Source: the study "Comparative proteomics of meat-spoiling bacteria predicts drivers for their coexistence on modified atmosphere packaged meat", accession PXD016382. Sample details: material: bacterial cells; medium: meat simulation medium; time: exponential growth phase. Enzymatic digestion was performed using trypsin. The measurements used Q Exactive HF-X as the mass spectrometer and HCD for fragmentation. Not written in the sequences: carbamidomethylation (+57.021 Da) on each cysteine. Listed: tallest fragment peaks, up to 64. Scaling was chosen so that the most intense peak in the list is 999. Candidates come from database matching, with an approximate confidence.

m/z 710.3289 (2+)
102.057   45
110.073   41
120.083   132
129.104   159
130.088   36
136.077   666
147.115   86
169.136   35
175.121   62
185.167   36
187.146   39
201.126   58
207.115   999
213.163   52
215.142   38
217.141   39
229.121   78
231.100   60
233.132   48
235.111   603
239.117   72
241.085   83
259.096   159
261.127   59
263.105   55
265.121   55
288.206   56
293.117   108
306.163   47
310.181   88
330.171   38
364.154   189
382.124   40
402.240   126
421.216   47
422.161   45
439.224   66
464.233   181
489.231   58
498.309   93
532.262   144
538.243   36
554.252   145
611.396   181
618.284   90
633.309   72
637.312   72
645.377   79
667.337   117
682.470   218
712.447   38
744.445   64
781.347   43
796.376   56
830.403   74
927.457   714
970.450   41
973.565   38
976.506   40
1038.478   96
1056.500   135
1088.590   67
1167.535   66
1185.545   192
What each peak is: 102.057 = immonium E | 129.104 = y1-18 | 130.088 = y1-17 | 136.077 = immonium Y | 147.115 = y1 | 201.126 = int. LD-28 | 207.115 = a2 | 229.121 = int. LD | 231.100 = int. EE-28 | 233.132 = int. PY-28 | 235.111 = b2 | 241.085 = int. EE-18 | 259.096 = int. EE | 261.127 = int. PY | 265.121 = int. YE-28 | 293.117 = int. YE | 310.181 = y2 | 364.154 = b3 | 421.216 = y3-18 | 422.161 = int. YEE | 439.224 = y3 | 464.233 = y7^2+ | 554.252 = y4 | 618.284 = int. PYLDE | 667.337 = y5 | 781.347 = int. PYLDEY | 830.403 = y6 | 927.457 = y7 | 1056.500 = y8 | 1167.535 = y9-18 | 1185.545 = y9
Candidate: AYEEPYLDEYK, 0.99
Modified residues: none
Elemental formula: C66H90N12O23
Theoretical neutral mass: 1418.6242 Da
Precursor mass error: +13.4 ppm
Bond coverage: 9 of 10
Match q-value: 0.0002
Protein match: Signal peptidase I (lepB, A0AAW9JU86)